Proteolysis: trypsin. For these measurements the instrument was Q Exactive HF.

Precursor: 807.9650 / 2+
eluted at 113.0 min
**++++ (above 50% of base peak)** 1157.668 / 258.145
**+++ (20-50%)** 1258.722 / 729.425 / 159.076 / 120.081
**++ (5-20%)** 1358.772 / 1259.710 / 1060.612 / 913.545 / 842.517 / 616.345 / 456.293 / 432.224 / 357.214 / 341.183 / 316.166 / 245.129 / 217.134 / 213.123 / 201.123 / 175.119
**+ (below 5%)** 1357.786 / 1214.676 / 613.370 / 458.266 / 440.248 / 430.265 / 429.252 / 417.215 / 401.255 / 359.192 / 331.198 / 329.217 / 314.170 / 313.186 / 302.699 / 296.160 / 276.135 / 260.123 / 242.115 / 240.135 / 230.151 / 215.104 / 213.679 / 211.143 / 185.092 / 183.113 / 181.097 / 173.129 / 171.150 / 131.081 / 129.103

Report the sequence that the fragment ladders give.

Taking the precursor at m/z 807.9650 with its charge of 2+, we get a neutral mass of 1613.915 Da.

Reading the y ions from the C-terminus, with water plus a proton (19.018) as the start:
y1 175.119: +156.101 = R
y3 432.224: +257.105 = perhaps A + W, or E + Q (order unknown)
y5 616.345: +184.121 = perhaps A + L/I (order unknown)
y6 729.425: +113.080 = L/I
y7 842.517: +113.092 = L/I
y8 913.545: +71.028 = A
y9 1060.612: +147.067 = F
y10 1157.668: +97.056 = P
y11 1258.722: +101.054 = T
y12 1357.786: +99.064 = V
From the last y ion to the intact peptide (MH+): 257.14 = perhaps E + K, or R + T (order unknown)

The b ions, taken from the N-terminus, build up from a proton (1.007):
b2 159.076: +158.069 = perhaps A + S, or G + T (order unknown)
b3 258.145: +99.069 = V
b4 357.214: +99.069 = V
b5 458.266: +101.052 = T

Together the steps give (158.069 Da)VVTPFALL(184.121 Da)(257.105 Da)R, with each open stretch written as its mass. L = Leu or Ile.

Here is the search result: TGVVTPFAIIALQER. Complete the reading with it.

158.069 = TG (calculated 158.069)
184.121 = AL (calculated 184.121)
257.105 = QE (calculated 257.101)
Calculated mass 1613.914 Da; observed 1613.915 Da.

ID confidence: 99%
Matched peaks: 120.081 is imm F, 131.081 is a2, 159.076 is b2, 173.129 is int VT-CO, 175.119 is y1, 183.113 is int VT-H2O, 201.123 is int VT, 217.134 is int PF-CO, 230.151 is a3, 240.135 is b3-H2O, 245.129 is int PF, 258.145 is b3, 313.186 is int ALQ, 316.166 is int PFA, 329.217 is a4, 357.214 is b4, 417.215 is int TPFA, 429.252 is int PFAI, 430.265 is a5, 432.224 is y3, 440.248 is b5-H2O, 458.266 is b5, 613.370 is int PFAIIA, 616.345 is y5, 729.425 is y6, 842.517 is y7, 913.545 is y8, 1060.612 is y9, 1157.668 is y10, 1258.722 is y11, 1357.786 is y12